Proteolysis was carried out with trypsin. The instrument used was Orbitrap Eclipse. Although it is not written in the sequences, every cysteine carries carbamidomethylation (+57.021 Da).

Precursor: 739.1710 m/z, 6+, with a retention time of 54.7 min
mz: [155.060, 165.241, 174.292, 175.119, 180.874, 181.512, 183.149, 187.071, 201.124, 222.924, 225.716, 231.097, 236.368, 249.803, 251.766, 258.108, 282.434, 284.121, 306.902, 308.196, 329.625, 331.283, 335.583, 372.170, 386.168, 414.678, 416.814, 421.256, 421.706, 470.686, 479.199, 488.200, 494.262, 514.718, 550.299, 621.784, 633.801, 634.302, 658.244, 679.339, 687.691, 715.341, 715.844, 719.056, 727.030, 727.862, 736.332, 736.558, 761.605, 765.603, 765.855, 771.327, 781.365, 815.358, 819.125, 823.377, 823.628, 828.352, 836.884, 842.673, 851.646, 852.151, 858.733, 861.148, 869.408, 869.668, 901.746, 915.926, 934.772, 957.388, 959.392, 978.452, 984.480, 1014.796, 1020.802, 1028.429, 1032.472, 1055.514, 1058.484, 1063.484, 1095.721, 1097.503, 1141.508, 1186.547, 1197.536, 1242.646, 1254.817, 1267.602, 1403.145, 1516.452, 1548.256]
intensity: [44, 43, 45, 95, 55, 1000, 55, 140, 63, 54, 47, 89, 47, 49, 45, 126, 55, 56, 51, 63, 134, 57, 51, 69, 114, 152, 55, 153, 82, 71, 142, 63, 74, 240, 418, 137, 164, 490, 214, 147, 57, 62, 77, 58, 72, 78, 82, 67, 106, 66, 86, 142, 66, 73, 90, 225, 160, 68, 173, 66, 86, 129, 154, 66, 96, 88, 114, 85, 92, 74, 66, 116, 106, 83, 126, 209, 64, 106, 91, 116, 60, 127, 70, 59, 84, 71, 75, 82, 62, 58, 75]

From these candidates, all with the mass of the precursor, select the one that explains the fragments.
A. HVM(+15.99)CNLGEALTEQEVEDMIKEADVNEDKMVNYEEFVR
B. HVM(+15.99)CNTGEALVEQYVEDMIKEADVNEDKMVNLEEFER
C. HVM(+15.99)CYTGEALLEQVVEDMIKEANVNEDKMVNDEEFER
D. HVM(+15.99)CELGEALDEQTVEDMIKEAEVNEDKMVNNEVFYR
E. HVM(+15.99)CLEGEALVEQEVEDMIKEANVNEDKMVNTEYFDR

(A)
Matched b and y ions by option: 25 for A, 3 for B, 1 for C, 2 for D and 1 for E.

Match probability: 99%
Identified fragments:
175.119  y1
421.256  y3
550.299  y4
679.339  y5
421.706  y6++
1055.514  y8
1186.547  y9
715.341  y11++
836.884  y13++
858.733  y21+++
901.746  y22+++
934.772  y23+++
1063.484  y26+++
658.244  b5
329.625  b5++
771.327  b6
386.168  b6++
828.352  b7
414.678  b7++
957.388  b8
479.199  b8++
1028.429  b9
514.718  b9++
1141.508  b10
621.784  b11++
470.686  b8-NH3++
736.332  p-NH3^6
258.108  internal-GEA
488.200  internal-TEQE
715.844  y11++ isotope